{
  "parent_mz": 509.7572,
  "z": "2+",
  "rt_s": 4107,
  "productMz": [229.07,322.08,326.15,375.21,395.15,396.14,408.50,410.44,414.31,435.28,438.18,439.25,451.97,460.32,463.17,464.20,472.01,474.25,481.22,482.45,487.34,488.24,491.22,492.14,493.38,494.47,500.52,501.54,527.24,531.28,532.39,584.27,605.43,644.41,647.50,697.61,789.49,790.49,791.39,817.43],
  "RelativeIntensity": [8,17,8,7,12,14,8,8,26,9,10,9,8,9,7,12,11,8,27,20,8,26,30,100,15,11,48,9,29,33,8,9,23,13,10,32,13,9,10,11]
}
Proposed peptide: DAQVLGLSTD
Estimated confidence: more likely than not
Measured neutral mass: 1017.500 Da
Explained peaks: 322.08 -> y3, 396.14 -> b4-18, 414.31 -> b4, 435.28 -> y4, 474.25 -> y5-18, 492.14 -> y5, 500.52 -> precursor-18^2, 527.24 -> b5, 584.27 -> b6, 605.43 -> y6, 697.61 -> b7

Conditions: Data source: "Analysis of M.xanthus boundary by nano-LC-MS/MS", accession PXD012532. The sample under study is from Myxococcus xanthus DK 1622. Conditions of this sample: strain: DK1622; material: colony cells from interaction zone; medium: CTT agar (1.5%); pairing: wild type with wild type (non-boundary); genotype: wild type. The digesting enzyme was trypsin. Instrument: LTQ Orbitrap Velos, CID. Fragments were measured at unit resolution, so match them within 0.5 m/z.